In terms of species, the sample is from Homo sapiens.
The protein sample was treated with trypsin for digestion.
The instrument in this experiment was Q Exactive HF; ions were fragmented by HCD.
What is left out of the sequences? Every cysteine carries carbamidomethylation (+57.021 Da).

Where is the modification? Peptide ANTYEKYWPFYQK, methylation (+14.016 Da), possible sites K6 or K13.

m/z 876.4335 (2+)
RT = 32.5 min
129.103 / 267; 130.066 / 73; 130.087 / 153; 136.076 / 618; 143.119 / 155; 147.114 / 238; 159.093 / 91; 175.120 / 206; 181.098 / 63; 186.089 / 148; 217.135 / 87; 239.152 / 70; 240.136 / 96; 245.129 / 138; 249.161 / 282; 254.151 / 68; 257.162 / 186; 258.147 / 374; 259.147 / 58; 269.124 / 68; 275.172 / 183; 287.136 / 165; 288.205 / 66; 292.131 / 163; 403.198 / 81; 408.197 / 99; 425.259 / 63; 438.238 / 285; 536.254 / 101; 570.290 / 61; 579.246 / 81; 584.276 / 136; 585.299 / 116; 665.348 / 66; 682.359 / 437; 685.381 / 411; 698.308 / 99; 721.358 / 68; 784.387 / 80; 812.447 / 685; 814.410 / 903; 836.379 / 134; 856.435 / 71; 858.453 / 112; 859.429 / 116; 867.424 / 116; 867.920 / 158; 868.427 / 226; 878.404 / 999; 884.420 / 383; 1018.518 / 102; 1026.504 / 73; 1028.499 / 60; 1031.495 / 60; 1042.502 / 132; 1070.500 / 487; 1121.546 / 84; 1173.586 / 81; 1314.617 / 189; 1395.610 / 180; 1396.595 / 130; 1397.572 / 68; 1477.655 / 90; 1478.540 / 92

It is K6, and not K13, that fits y5 at 682.359, b7 at 884.420 and b8 at 1070.500. It sits on K6: ANTYEK[+14.0157]YWPFYQK.

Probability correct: 0.85
Identified fragments:
ion	m/z
y1	147.114
y2	275.172
y3	438.238
y4	585.299
y5	682.359
y6	868.427
y7	1031.495
b2	186.089
b3	287.136
b5	579.246
b6	721.358
b7	884.420
b8	1070.500
b9²⁺	584.276
b10	1314.617
b11	1477.655
y1-H2O	129.103
y1-NH3	130.087
y2-H2O	257.162
y2-NH3	258.147
b3-H2O	269.124
a8	1042.502
prec-H2O²⁺	867.424
prec-NH3²⁺	867.920
int PF-CO	217.135
int PF	245.129
int YQ	292.131
int PFY	408.197
int PFYQ	536.254
immonium Y	136.076
immonium W	159.093